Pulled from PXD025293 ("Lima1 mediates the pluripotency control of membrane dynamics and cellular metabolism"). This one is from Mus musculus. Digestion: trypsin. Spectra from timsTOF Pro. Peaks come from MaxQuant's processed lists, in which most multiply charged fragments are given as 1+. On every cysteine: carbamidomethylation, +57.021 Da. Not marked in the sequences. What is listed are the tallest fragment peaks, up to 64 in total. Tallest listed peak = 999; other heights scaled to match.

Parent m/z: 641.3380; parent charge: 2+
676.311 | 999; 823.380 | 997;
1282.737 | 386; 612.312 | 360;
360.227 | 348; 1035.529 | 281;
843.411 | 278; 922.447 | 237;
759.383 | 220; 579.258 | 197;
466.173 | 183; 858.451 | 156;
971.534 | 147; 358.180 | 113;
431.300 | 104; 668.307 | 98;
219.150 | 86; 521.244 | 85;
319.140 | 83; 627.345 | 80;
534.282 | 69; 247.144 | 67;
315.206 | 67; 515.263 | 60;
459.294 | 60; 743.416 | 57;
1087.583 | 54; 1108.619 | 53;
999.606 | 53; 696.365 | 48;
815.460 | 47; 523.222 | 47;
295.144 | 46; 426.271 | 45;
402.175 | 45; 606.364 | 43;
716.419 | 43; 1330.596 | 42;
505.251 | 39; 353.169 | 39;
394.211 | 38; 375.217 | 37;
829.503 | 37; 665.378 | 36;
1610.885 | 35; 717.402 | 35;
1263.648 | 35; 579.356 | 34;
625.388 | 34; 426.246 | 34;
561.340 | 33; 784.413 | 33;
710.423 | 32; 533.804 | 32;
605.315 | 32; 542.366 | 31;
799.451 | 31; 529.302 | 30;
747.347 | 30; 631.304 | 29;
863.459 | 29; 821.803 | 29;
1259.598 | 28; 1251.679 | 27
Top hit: FVLVFPLM[Oxidation]YH
Probability: 0.99
Elemental formula: C65H92N12O13S
Mass error: -1.0 ppm
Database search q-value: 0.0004
Source protein: Succinate dehydrogenase cytochrome b560 subunit, mitochondrial (Sdhc, Q9CZB0)
Location: 118-127
Protein's organism: Mus musculus
Observed mass: 1280.661 Da
Specificity: one end was not made by the enzyme
Residues the ladder does not order: F1-V2, Y9-H10
What each peak is: 219.150 a2, 247.144 b2, 319.140 y2, 358.180 int. PLM[Oxidation], 360.227 b3, 402.175 y3-64, 431.300 a4, 459.294 b4, 466.173 y3, 515.263 y4-64, 521.244 int. PLM[Oxidation]Y, 579.258 y4, 606.364 b5, 612.312 y5-64, 676.311 y5, 759.383 y6-64, 823.380 y6, 858.451 y7-64, 922.447 y7, 971.534 y8-64, 1035.529 y8